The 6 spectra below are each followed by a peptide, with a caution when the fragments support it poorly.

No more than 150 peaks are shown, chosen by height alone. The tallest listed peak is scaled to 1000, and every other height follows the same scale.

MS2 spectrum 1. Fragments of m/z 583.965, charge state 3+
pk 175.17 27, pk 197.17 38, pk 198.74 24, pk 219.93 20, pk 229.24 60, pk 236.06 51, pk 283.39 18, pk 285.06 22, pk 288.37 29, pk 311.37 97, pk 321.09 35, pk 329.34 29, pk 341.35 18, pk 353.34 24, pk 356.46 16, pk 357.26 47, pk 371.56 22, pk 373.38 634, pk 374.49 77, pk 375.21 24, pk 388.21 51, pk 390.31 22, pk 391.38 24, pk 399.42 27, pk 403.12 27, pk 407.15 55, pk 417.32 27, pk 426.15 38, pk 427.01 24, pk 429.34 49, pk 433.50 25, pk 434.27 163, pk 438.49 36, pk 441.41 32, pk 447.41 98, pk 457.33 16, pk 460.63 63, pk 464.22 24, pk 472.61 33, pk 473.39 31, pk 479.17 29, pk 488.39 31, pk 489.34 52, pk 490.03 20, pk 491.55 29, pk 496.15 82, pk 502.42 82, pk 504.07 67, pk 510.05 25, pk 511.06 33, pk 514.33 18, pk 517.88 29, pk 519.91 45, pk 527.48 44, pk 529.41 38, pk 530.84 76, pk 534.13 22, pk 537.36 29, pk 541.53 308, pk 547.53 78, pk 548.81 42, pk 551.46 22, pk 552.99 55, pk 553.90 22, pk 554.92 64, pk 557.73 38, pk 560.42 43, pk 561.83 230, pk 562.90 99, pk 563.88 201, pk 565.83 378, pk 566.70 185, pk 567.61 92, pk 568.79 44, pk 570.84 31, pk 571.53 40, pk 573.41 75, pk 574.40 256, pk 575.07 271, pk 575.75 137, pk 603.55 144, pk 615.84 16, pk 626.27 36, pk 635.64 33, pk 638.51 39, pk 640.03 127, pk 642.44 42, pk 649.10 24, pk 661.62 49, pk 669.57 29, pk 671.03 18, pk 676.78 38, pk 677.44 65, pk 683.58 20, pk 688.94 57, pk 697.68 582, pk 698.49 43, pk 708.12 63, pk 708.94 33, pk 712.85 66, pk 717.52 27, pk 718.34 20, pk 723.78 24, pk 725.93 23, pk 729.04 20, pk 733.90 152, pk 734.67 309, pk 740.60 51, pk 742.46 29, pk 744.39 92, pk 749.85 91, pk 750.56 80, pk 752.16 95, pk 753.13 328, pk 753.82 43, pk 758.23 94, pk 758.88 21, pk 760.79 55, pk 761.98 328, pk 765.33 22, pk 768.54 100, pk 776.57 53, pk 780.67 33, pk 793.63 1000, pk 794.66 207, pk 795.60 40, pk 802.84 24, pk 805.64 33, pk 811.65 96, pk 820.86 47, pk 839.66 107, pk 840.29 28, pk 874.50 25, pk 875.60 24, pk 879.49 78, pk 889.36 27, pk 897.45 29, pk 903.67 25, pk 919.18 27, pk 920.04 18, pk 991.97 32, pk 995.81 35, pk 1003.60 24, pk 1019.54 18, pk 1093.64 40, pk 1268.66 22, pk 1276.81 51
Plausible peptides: unidentified
Precursor neutral mass: 1748.873 Da

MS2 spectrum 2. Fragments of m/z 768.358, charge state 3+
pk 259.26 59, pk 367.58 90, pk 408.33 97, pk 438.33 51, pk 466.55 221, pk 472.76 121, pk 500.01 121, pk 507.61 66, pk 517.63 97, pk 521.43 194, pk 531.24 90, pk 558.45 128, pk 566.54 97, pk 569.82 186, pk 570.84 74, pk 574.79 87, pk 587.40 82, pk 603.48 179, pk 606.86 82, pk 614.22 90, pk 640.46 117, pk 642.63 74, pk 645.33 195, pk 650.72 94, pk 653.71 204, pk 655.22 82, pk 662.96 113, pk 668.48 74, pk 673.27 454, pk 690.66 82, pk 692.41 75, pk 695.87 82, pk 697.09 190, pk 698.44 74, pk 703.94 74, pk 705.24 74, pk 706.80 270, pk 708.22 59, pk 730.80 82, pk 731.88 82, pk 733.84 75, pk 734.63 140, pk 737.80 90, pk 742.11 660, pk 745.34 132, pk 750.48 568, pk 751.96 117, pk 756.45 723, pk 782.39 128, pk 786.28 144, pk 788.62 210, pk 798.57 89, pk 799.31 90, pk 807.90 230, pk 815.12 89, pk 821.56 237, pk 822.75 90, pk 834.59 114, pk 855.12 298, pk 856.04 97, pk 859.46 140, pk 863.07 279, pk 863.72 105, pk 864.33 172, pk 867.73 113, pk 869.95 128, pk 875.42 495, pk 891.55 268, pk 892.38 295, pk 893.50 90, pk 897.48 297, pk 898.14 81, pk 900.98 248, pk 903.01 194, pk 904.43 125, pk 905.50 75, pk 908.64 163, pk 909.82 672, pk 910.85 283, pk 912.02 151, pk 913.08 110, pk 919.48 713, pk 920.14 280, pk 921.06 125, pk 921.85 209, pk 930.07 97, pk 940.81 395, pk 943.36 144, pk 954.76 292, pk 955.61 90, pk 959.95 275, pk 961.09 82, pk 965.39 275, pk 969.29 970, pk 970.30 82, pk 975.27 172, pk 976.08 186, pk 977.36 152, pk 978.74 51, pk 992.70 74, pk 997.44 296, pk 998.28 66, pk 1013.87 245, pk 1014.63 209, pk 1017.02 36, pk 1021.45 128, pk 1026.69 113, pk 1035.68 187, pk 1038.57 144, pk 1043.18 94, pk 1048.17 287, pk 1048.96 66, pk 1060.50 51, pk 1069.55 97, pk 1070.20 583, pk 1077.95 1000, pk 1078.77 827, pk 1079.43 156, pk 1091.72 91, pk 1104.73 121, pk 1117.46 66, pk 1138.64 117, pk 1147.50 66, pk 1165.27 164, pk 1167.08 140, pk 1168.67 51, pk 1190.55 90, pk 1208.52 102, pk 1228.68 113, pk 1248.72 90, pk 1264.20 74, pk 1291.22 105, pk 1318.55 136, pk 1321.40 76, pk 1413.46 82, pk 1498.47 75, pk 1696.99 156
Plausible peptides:
1. AYIDNLMADGTC[+71.0371]QDAAIVGYK (0.55)
Precursor neutral mass: 2302.052 Da
Marked peaks: {"1138.64": "y10", "569.82": "y10++", "742.11": "y14++", "978.74": "y18++", "821.56": "b7", "892.38": "b8", "734.63": "b13++", "863.07": "b16++", "919.48": "b17++", "969.29": "b18++", "997.44": "b19++", "673.27": "b6-NH3", "875.42": "b8-NH3", "1147.50": "b11-H2O", "1070.20": "b20-H2O++", "822.75": "b7 M+1", "893.50": "b8 M+1"}

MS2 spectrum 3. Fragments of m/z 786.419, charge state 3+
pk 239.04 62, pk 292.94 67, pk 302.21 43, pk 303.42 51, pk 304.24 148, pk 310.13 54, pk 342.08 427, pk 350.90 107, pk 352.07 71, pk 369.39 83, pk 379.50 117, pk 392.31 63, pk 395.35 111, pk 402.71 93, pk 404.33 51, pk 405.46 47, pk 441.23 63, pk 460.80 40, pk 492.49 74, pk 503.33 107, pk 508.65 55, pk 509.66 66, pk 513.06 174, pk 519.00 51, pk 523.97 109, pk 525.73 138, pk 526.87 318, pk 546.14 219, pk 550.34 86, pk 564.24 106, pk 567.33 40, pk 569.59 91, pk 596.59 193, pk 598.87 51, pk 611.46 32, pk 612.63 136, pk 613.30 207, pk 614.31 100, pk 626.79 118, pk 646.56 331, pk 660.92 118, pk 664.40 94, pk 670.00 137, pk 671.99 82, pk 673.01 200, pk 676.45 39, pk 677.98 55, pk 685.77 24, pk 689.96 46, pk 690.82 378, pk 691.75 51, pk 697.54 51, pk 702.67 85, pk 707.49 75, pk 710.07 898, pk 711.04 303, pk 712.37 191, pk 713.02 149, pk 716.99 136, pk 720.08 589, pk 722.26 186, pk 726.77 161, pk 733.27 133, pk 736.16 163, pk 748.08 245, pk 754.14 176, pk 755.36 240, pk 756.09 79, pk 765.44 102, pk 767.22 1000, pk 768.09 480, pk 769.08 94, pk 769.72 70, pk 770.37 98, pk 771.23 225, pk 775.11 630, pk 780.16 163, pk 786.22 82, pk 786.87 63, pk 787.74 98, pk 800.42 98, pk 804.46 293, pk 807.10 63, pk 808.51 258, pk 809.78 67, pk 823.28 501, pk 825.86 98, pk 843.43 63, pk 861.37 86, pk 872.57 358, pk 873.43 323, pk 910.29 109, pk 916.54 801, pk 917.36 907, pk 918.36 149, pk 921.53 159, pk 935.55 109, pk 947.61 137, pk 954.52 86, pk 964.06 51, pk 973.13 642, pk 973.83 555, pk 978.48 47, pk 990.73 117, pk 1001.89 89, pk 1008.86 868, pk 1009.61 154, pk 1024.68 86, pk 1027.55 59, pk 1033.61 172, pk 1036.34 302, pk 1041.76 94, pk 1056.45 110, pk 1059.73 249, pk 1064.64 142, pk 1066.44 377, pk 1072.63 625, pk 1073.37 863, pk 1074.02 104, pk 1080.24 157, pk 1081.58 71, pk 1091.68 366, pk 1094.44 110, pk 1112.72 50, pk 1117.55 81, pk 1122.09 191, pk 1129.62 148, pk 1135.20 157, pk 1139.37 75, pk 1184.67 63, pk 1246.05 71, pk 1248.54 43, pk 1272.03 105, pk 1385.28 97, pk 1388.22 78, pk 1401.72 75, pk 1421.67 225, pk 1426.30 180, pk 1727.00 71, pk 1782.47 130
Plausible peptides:
1. IAC[+71.0371]GPPQAKLNGQQAALASQYR with an M+1 precursor (0.25)
Precursor neutral mass: 2356.235 Da (M+1 peak)
Marked peaks: {"369.39": "y6++", "808.51": "y7", "1122.09": "y21++", "513.06": "b5", "525.73": "b10++", "611.46": "b12++", "775.11": "b15++", "1091.68": "b21++", "861.37": "y8-H2O", "1117.55": "y10-H2O", "1401.72": "y13-H2O", "1033.61": "b10-NH3", "780.16": "precursor-H2O+++"}

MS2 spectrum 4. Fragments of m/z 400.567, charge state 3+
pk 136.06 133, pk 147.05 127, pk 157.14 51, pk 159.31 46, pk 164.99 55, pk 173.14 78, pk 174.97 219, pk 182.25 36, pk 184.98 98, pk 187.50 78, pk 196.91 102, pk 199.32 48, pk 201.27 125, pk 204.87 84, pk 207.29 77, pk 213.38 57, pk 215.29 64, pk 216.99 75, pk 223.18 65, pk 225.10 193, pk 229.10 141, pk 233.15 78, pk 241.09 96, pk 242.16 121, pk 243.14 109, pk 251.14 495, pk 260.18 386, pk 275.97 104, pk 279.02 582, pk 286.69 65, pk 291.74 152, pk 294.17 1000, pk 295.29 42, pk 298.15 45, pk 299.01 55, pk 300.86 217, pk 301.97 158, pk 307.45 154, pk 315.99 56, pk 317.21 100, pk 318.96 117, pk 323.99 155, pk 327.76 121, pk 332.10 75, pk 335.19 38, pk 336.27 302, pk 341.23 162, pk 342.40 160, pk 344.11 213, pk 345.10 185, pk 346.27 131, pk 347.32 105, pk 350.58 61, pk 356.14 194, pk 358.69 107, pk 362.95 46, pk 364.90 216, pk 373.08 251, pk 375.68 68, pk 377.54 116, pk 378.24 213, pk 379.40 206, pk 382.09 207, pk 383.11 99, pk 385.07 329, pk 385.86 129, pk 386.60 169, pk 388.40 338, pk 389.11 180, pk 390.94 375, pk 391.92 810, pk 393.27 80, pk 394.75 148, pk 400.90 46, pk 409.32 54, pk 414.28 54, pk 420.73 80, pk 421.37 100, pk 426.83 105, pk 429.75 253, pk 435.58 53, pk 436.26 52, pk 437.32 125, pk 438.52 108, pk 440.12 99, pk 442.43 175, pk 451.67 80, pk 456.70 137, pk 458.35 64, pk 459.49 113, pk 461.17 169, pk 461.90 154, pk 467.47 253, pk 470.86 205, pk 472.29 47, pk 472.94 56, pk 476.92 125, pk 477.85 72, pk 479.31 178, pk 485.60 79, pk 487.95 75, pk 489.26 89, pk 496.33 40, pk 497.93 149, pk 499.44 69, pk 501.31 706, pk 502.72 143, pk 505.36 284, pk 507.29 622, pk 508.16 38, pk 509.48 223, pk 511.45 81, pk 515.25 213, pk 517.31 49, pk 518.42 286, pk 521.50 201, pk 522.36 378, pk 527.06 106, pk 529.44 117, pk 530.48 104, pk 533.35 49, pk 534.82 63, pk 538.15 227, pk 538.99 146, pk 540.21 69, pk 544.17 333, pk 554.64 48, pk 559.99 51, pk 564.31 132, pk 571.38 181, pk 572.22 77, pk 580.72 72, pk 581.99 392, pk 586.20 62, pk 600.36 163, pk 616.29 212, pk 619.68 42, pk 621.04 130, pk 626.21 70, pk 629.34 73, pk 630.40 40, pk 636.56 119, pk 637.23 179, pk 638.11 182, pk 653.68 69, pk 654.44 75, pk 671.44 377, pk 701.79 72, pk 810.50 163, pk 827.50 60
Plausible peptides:
1. EHYVAVQLLK (0.98)
PTMs: none | Protein's organism: Homo sapiens | Precursor neutral mass: 1198.679 Da
Marked peaks: {"147.05": "y1", "260.18": "y2", "501.31": "y4", "251.14": "y4++", "600.36": "y5", "671.44": "y6", "336.27": "y6++", "467.47": "y8++", "470.86": "b8++", "300.86": "y5++ or b5++", "136.06": "Y immonium"}

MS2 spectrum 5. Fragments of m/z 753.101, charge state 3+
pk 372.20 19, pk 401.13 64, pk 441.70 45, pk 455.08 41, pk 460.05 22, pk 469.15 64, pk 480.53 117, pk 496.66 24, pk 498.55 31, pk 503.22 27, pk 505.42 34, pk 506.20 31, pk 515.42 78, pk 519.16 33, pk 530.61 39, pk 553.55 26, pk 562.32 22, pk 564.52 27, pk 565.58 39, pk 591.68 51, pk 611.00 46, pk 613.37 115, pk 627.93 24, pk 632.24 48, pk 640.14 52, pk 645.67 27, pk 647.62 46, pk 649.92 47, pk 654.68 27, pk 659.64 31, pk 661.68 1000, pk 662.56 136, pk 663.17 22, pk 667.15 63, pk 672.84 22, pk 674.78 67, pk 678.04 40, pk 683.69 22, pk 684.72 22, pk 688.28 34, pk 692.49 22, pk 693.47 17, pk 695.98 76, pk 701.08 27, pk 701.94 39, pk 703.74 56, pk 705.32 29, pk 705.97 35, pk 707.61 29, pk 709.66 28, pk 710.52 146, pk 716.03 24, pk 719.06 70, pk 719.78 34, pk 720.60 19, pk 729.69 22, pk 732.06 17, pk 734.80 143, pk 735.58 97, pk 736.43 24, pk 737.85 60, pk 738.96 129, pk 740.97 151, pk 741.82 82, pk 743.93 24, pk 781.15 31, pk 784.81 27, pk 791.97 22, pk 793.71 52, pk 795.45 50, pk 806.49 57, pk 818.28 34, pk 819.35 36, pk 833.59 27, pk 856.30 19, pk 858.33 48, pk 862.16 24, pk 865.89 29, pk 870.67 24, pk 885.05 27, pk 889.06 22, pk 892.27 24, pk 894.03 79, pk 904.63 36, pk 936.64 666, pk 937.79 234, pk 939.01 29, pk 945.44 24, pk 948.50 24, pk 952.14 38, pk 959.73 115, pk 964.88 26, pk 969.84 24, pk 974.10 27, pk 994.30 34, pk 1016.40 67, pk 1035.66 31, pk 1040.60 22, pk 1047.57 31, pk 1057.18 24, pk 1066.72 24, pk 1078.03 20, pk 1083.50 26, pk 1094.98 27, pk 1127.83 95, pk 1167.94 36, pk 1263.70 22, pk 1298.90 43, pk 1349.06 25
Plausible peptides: no reliable match
Precursor neutral mass: 2256.281 Da

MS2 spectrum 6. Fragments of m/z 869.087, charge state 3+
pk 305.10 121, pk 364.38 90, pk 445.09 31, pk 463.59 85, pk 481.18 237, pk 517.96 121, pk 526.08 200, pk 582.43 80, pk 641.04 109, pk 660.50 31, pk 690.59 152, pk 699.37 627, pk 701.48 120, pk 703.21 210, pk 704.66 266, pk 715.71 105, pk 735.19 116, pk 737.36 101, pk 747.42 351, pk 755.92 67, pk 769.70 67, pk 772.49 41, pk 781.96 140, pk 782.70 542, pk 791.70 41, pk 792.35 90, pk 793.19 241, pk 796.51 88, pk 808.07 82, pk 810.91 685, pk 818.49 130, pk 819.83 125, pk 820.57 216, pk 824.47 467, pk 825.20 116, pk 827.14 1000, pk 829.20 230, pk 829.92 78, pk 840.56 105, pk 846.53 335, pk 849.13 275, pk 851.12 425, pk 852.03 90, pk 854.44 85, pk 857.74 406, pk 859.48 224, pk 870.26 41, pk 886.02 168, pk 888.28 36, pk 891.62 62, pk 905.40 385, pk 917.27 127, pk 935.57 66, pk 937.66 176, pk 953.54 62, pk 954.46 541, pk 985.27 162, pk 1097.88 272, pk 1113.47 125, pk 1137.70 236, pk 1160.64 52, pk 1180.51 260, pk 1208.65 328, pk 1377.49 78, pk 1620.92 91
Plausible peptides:
1. SISSSSFGAEPSAPGGGGSPGAC[+71.0371]PALGTK (0.90)
Protein's organism: Homo sapiens | Precursor neutral mass: 2604.239 Da
Marked peaks: {"305.10": "y3", "445.09": "y9++", "699.37": "y16++", "735.19": "y17++", "827.14": "y19++", "891.62": "y20++", "824.47": "b9", "953.54": "b10", "1137.70": "b12", "1208.65": "b13", "1620.92": "b19", "810.91": "b19++", "859.48": "b20++", "690.59": "y16-H2O++", "769.70": "y18-H2O++", "935.57": "b10-H2O", "701.48": "b16-H2O++", "796.51": "a9"}

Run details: The sample was obtained from Homo sapiens. Protease used: trypsin. The peptide ions were fragmented by CID; the mass spectrometer was LTQ Orbitrap. Expect fragment mass errors of up to 0.5 m/z.